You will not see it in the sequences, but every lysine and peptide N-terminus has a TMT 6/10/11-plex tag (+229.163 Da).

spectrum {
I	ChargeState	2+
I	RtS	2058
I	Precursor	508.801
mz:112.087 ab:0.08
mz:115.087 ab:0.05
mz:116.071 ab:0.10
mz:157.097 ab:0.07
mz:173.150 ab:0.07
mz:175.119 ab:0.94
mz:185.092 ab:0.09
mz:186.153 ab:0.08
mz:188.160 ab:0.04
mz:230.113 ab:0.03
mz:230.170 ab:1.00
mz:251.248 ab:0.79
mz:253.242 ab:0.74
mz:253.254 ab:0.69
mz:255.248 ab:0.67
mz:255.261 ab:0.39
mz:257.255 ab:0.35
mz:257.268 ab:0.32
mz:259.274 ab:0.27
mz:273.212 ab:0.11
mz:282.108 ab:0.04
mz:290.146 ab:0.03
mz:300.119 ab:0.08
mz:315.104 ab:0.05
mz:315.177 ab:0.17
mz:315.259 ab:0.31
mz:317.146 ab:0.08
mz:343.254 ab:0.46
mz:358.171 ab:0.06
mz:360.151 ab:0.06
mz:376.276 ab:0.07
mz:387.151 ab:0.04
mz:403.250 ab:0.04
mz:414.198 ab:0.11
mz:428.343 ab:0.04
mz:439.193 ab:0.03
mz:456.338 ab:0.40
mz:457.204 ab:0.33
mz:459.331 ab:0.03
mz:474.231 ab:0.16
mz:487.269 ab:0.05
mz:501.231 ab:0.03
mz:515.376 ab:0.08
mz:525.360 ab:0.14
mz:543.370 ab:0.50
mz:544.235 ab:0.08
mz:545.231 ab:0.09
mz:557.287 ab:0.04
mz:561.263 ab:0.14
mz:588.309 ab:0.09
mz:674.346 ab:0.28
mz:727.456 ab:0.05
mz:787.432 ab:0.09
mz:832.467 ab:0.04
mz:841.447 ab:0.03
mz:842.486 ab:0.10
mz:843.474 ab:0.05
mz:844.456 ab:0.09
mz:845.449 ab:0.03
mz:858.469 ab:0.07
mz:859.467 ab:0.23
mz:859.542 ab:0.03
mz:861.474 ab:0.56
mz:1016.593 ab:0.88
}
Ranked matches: {"ILSPSDR": "80%", "LLSPSDR": "20%"}
I/L variants: identical fragment masses.
Observed mass: 1015.587 Da
Marked peaks, assuming the first:
mz,ion
175.119,y1
290.146,y2
474.231,y4
561.263,y5
674.346,y6
343.254,b1
456.338,b2
543.370,b3
727.456,b5
842.486,b6
360.151,y3-NH3
457.204,y4-NH3
544.235,y5-NH3
525.360,b3-H2O
315.259,a1
428.343,a2
515.376,a3
1016.593,precursor
282.108,internal-PSD-H2O
300.119,internal-PSD
387.151,internal-SPSD
112.087,imm. R-NH3
230.170,intact tag

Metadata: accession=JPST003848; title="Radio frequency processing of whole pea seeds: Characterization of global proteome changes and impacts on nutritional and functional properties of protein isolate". Sample: Lathyrus oleraceus subsp. oleraceus. The sample: material: seed protein isolate. The digesting enzyme was trypsin. Analysis was carried out on Q Exactive.